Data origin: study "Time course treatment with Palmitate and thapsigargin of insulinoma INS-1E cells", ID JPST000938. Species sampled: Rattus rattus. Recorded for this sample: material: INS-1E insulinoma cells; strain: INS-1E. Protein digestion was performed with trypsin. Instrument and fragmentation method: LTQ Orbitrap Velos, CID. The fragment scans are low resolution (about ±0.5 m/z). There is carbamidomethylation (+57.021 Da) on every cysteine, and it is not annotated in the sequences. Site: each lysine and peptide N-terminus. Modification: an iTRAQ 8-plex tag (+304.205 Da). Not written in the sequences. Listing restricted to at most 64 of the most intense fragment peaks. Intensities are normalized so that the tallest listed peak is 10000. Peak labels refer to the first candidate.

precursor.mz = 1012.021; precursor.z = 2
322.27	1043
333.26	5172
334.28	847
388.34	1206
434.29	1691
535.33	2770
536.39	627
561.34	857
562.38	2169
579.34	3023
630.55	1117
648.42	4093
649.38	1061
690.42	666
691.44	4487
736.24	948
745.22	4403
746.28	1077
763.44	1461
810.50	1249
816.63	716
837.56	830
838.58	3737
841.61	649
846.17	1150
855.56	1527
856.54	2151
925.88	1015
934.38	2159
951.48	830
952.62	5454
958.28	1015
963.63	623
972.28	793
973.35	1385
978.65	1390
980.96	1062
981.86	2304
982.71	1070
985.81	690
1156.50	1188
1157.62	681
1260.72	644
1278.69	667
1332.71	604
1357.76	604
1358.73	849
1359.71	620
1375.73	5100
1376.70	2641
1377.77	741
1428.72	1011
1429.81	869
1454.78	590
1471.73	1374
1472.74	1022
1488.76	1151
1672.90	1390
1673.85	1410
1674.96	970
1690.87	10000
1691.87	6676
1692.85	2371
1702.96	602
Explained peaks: 333.26 y3 | 648.42 y6 | 763.44 y7 | 1278.69 y12 | 1488.76 y14 | 535.33 b2 | 816.63 b5 | 1260.72 b9 | 1375.73 b10 | 1690.87 b13 | 846.17 b13²⁺ | 1471.73 y14-NH3 | 1357.76 b10-H2O | 1358.73 b10-NH3 | 1672.90 b13-H2O | 745.22 y14²⁺ or b4 | 536.39 b2 M+1 | 649.38 y6 M+1 | 1359.71 b10-NH3 M+1 | 1376.70 b10 M+1 | 1472.74 y14-NH3 M+1 | 1691.87 b13 M+1
Possible peptides:
  TEPLASSNRDTVDSAR	0.90
PTMs: only the fixed ones | Elemental formula: C75[13C]7H139N26[15N]O32 | Matched intensity: 47% | Bond coverage: 6 of 15 | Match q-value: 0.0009 | Source protein: Fibronectin type III domain containing 3a (Fndc3a, A0A8I6AXU9) | Order not fixed by the main ion series: T1-E2, P3-L4, S6-R9, T11-D13, S14-R16